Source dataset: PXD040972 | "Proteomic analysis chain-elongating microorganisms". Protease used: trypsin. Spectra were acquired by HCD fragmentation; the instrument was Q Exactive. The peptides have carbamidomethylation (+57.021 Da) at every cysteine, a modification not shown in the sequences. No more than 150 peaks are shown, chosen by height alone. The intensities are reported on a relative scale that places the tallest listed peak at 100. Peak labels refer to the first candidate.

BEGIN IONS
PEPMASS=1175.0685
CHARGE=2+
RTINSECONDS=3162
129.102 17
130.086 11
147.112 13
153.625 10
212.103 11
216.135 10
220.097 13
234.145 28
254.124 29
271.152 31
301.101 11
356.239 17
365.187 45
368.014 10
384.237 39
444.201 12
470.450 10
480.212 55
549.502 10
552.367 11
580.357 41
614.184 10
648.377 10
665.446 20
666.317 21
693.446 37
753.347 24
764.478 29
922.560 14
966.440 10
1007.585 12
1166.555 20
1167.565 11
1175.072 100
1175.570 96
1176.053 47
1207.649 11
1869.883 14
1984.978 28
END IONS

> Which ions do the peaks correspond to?
y1-H2O (129.102) | y1-NH3 (130.086) | y1 (147.112) | y2-H2O (216.135) | y2 (234.145) | b2-NH3 (254.124) | b2 (271.152) | a3 (356.239) | y3 (365.187) | b3 (384.237) | y4 (480.212) | a5 (552.367) | b5 (580.357) | a6 (665.446) | y6 (666.317) | b6 (693.446) | y7 (753.347) | b7 (764.478) | b9 (922.560) | p-NH3²⁺ (1166.555) | p²⁺ (1175.072) | p²⁺ M+1 (1175.570) | b12 (1207.649) | b19 (1984.978)

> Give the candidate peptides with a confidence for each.
NRIPVIAGTGNNCTQSSVDMSK, confident